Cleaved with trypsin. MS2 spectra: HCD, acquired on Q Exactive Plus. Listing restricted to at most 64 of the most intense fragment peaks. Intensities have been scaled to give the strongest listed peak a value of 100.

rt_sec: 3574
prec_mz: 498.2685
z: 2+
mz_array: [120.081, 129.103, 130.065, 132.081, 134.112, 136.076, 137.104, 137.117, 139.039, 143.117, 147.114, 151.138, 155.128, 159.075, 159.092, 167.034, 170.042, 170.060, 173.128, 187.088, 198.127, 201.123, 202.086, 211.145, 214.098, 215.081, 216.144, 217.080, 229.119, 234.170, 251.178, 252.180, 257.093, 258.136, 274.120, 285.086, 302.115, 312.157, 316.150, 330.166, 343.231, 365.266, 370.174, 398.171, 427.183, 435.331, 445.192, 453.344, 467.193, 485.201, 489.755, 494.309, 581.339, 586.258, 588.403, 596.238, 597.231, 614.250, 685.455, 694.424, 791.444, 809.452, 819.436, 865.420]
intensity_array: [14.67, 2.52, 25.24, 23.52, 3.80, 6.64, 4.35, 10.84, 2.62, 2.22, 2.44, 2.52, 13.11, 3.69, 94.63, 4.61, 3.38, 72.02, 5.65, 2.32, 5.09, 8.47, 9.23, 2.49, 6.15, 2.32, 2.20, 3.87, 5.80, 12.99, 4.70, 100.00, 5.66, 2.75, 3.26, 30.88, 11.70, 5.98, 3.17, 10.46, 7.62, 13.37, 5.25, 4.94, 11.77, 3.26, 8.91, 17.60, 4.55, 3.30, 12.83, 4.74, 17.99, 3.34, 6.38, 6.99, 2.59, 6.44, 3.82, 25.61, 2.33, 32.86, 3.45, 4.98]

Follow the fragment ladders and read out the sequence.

Charge 2+ and m/z 498.2685 put the neutral mass of the precursor at 994.522 Da.

y series, reading in from the C-terminus, initial value water plus a proton (19.018):
y1 155.128: +136.110 = K(+8.01)
y2 252.180: +97.052 = P
y3 365.266: +113.086 = L/I
y4 494.309: +129.043 = E
y5 581.339: +87.030 = S
y6 694.424: +113.085 = L/I
y7 809.452: +115.028 = D
Subtract the last y ion from the whole peptide (MH+): 186.08 = W

Peptide: WDLSELPK(+8.01) | calculated mass: 994.521 Da. The steps do not tell L from I, so the letters chosen there are not shown by the ladders.

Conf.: 99%
Ion assignments:
155.128 → y1
252.180 → y2
365.266 → y3
494.309 → y4
581.339 → y5
694.424 → y6
809.452 → y7
302.115 → b2
137.117 → y1-H2O
234.170 → y2-H2O
791.444 → y7-H2O
274.120 → a2
489.755 → p-NH3++
173.128 → int. LS-CO
201.123 → int. LS
211.145 → int. LP
229.119 → int. DL
312.157 → int. LSE-H2O
316.150 → int. DLS
330.166 → int. LSE
445.192 → int. DLSE
159.092 → Imm-W